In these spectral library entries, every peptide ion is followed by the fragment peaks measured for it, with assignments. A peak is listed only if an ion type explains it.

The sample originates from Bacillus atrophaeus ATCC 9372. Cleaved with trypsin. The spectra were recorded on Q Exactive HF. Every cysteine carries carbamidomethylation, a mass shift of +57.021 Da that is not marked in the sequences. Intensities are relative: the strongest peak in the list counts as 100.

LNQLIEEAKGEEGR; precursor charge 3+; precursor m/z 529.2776
547.246 ... 100 (y5)
559.277 ... 77 (y10^2+)
671.338 ... 71 (y12-NH3^2+)
1004.462 ... 65 (y9)
615.817 ... 63 (y11^2+)
502.734 ... 49 (y9^2+)
746.379 ... 44 (y7)
243.108 ... 36 (NQ internal)
493.729 ... 35 (y9-H2O^2+)
228.134 ... 35 (b2)
675.341 ... 35 (y6)
356.191 ... 33 (b3)
875.415 ... 31 (y8)
232.140 ... 31 (y2)
1117.548 ... 31 (y10)
670.844 ... 29 (y12-H2O^2+)
211.108 ... 25 (b2-NH3)
339.166 ... 25 (b3-NH3)
200.139 ... 22 (a2)
373.693 ... 22 (y7^2+)
679.849 ... 21 (y12^2+)
736.870 ... 20 (y13^2+)
243.133 ... 18 (IE internal)
175.118 ... 17 (y1)
361.182 ... 17 (y3)
429.208 ... 17 (y8-H2O^2+)
214.154 ... 14 (QL-CO internal)
728.353 ... 14 (y13-NH3^2+)
242.149 ... 12 (QL internal)
215.139 ... 12 (IE-CO internal)
438.214 ... 12 (y8^2+)
Reliability: firm

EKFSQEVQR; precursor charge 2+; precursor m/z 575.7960
893.445 ... 100 (y7)
240.133 ... 61 (b2-H2O)
746.374 ... 56 (y6)
175.118 ... 32 (y1)
531.288 ... 31 (y4)
84.081 ... 30 (K-NH3 immonium)
405.212 ... 19 (b3)
Reliability: firm

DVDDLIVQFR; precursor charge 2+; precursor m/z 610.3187
187.107 ... 100 (a2)
549.314 ... 54 (y4)
662.397 ... 52 (y5)
1005.533 ... 44 (y8)
215.102 ... 35 (b2)
775.480 ... 25 (y6)
445.155 ... 18 (b4)
450.245 ... 18 (y3)
890.502 ... 16 (y7)
86.097 ... 15 (L/I immonium)
344.145 ... 11 (DDL internal)
558.242 ... 10 (b5)
330.130 ... 10 (b3)
175.118 ... 9 (y1)
322.187 ... 9 (y2)
530.245 ... 6 (a5)
457.230 ... 4 (DDLI internal)
88.040 ... 3 (a1)
231.061 ... 3 (DD internal)
120.081 ... 3 (F immonium)
305.160 ... 3 (y2-NH3)
988.504 ... 3 (y8-NH3)
433.218 ... 3 (y3-NH3)
Reliability: firm

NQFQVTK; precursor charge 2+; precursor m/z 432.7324
423.724 ... 100 (parent-H2O^2+)
129.102 ... 70 (y1-H2O)
248.161 ... 70 (y2)
87.056 ... 69 (a1)
147.113 ... 68 (y1)
84.081 ... 58 (K-NH3 immonium)
622.361 ... 56 (y5)
347.229 ... 51 (y3)
458.262 ... 40 (y4-NH3)
475.290 ... 36 (y4)
120.080 ... 33 (F immonium)
84.045 ... 32 (Q-NH3 immonium)
72.081 ... 32 (V immonium)
130.086 ... 31 (y1-NH3)
101.071 ... 26 (Q immonium)
Reliability: firm

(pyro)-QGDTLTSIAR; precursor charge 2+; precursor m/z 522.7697
547.319 ... 100 (y5)
86.097 ... 85 (L/I immonium)
385.135 ... 38 (b4)
367.124 ... 32 (b4-H2O)
446.275 ... 31 (y4)
185.128 ... 20 (IA internal)
660.404 ... 19 (y6)
246.156 ... 18 (y2)
175.119 ... 18 (y1)
157.133 ... 16 (IA-CO internal)
359.236 ... 9 (y3)
272.160 ... 9 (SIA internal)
480.208 ... 7 (b5-H2O)
284.087 ... 7 (b3)
74.061 ... 6 (T immonium)
215.138 ... 6 (TL internal)
84.045 ... 6 (a1)
217.082 ... 6 (DT internal)
189.087 ... 6 (TS internal)
229.130 ... 5 (y2-NH3)
171.076 ... 5 (TS-H2O internal)
599.267 ... 5 (b6)
357.140 ... 5 (a4)
372.223 ... 5 (y7-H2O^2+)
169.061 ... 4 (b2)
Reliability: firm